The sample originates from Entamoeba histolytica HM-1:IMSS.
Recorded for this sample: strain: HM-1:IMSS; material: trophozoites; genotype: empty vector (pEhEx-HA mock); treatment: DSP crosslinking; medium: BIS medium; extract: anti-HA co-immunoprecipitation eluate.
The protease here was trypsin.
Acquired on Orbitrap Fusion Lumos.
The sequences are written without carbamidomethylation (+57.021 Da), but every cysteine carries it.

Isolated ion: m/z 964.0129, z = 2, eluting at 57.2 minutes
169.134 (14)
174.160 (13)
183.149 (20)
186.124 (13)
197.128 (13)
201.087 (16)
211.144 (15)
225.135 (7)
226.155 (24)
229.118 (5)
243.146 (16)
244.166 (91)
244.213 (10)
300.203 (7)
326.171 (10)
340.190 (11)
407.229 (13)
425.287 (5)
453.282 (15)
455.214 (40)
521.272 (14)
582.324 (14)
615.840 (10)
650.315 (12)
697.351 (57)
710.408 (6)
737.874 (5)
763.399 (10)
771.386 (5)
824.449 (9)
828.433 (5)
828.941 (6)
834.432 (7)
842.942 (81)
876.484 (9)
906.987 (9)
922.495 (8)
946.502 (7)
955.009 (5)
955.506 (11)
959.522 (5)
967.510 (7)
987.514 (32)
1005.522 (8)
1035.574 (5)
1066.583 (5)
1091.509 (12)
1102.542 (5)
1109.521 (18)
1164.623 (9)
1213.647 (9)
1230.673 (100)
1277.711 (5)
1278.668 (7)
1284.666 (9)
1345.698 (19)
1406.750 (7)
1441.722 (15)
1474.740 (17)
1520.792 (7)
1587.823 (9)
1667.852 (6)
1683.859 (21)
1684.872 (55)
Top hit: GGKPIEDPKELLENYPK
Assignment confidence: almost certain, 99%
Runners-up: none
Modifications: none
Theoretical neutral mass: 1926.0098 Da
Error: +0.7 ppm
Intensity explained: 79%
Backbone bonds with an ion: 13 of 16
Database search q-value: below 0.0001
Neutral mass: 1926.011 Da
Annotated peaks:
m/z 183.149: int(PI-CO)
m/z 186.124: int(GK)
m/z 211.144: int(PI)
m/z 225.135: b3-H2O
m/z 226.155: y2-H2O
m/z 243.146: b3
m/z 244.166: y2
m/z 407.229: y3
m/z 425.287: a5
m/z 453.282: b5
m/z 455.214: int(PIED)
m/z 521.272: y4
m/z 582.324: b6
m/z 615.840: y10++
m/z 650.315: y5
m/z 697.351: b7
m/z 710.408: int(PKELLE)
m/z 737.874: y12++
m/z 763.399: y6
m/z 834.432: y14-NH3++
m/z 842.942: y14++
m/z 876.484: y7
m/z 906.987: y15++
m/z 922.495: b9
m/z 955.009: precursor-H2O++
m/z 955.506: precursor-NH3++
m/z 987.514: y8-H2O
m/z 1005.522: y8
m/z 1164.623: b11
m/z 1213.647: y10-NH3
m/z 1230.673: y10
m/z 1277.711: b12
m/z 1345.698: y11
m/z 1406.750: b13
m/z 1474.740: y12
m/z 1520.792: b14
m/z 1587.823: y13
m/z 1667.852: y14-NH3
m/z 1683.859: b15
m/z 1684.872: y14